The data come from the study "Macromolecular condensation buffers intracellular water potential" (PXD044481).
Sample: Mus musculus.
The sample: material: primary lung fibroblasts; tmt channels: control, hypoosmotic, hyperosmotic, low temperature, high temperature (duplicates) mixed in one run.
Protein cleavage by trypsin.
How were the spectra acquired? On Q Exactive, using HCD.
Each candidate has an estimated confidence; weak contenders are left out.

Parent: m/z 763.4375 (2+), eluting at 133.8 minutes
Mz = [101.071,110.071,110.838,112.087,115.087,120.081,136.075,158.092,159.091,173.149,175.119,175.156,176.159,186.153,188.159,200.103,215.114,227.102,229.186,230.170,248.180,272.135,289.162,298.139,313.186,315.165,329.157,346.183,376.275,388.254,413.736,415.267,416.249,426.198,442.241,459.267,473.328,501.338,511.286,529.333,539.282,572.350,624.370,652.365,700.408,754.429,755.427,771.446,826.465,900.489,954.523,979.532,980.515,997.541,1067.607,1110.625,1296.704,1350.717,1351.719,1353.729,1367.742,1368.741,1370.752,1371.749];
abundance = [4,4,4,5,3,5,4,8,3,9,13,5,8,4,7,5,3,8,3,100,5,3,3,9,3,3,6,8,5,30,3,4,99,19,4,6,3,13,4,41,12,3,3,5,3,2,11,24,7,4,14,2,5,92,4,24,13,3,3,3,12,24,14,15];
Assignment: [+229.1629]-WIPEAQILGGGR - 99%
Theoretical neutral mass: 1524.8616 Da
Precursor error: -0.7 ppm
Matched intensity: 78%
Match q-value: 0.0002
From protein: Myotubularin-related protein 12 (Mtmr12, Q80TA6)
Position in protein: 646-657
Precursor neutral mass: 1524.860 Da
Stretches of unproven order: none
Labelled peaks: 101.071 imm(Q) | 112.087 imm(R-NH3) | 158.092 y1-NH3 | 159.091 imm(W) | 175.119 y1 | 200.103 internal-AQ | 215.114 y2-NH3 | 227.102 internal-PE | 230.170 tag ion | 272.135 y3-NH3 | 289.162 y3 | 298.139 internal-PEA | 313.186 internal-AQI | 329.157 y4-NH3 | 346.183 y4 | 388.254 a1 | 416.249 b1 | 426.198 internal-PEAQ | 442.241 y5-NH3 | 459.267 y5 | 501.338 a2 | 529.333 b2 | 539.282 internal-PEAQI | 572.350 y6 | 652.365 internal-PEAQIL | 700.408 y7 | 754.429 parent-H2O²⁺ | 755.427 b4 | 771.446 y8 | 826.465 b5 | 900.489 y9 | 954.523 b6 | 979.532 y10-H2O | 980.515 y10-NH3 | 997.541 y10 | 1067.607 b7 | 1110.625 y11